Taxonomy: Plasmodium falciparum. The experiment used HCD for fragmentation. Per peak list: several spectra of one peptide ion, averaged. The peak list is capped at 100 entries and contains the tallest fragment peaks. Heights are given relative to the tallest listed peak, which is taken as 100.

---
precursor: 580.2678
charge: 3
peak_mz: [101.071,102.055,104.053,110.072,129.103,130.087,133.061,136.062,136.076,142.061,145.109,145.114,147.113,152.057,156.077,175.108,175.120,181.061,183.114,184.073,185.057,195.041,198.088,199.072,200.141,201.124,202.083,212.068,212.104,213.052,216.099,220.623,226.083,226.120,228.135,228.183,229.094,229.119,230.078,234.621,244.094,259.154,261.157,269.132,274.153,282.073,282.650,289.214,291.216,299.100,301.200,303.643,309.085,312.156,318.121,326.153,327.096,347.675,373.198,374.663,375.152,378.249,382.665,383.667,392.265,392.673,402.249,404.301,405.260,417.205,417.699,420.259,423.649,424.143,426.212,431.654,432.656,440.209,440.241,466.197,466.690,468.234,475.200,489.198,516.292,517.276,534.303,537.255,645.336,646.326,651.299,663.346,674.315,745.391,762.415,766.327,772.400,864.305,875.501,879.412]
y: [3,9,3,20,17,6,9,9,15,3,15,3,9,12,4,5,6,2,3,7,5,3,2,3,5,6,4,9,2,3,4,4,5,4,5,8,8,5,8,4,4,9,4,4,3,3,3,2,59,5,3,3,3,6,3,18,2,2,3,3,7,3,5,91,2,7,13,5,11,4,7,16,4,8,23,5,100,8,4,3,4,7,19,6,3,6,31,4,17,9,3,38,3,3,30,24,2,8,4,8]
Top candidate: (itraq4)-EGHS(ph)NDIVENEK(itraq4), probability 99%
PTMs: an iTRAQ 4-plex tag on the N-terminus, phosphorylation on S4 and an iTRAQ 4-plex tag on K12
Elemental formula: C63[13C]6H112N19[15N]2O29P
Calculated mass: 1737.7814 Da
Intensity explained: 65%
Cleavages seen: 9 of 11
Residues the ladder does not order: G2-H3, N5-D6
Labelled peaks: 432.66 (b(6)++), 383.67 (b(6)-H3PO4++), 291.22 (y(1)), 663.35 (y(4)), 534.30 (y(3)), 762.42 (y(5)), 766.33 (b(6)-H3PO4), 110.07 (imm(H)), 326.15 (b(5)-H3PO4++), 645.34 (y(4)-H2O), 420.26 (y(2)), 145.11 (tag ion), 402.25 (y(2)-H2O), 646.33 (y(4)-NH3), 102.06 (imm(E)), 440.21 (b(7)-H3PO4++), 424.14 (b(6)-NH3++), 879.41 (b(7)-H3PO4), 864.31 (b(6)), 230.08 (internal-ND), 468.23 (b(3)), 489.20 (b(7)++), 517.28 (y(3)-NH3), 201.12 (internal-DI-CO), 229.12 (internal-DI), 226.08 (internal-EN-H2O), 269.13 (b(4)-H3PO4++), 537.26 (b(4)-H3PO4), 202.08 (internal-ND-CO), 440.24 (a(3)), 244.09 (internal-EN), 216.10 (internal-EN-CO), 423.65 (b(6)-H2O++), 875.50 (y(6)), 234.62 (b(3)++), 274.15 (b(1)), 373.20 (y(5)-NH3++), 745.39 (y(5)-NH3), 516.29 (y(3)-H2O), 651.30 (b(5)-H3PO4), 318.12 (b(4)++)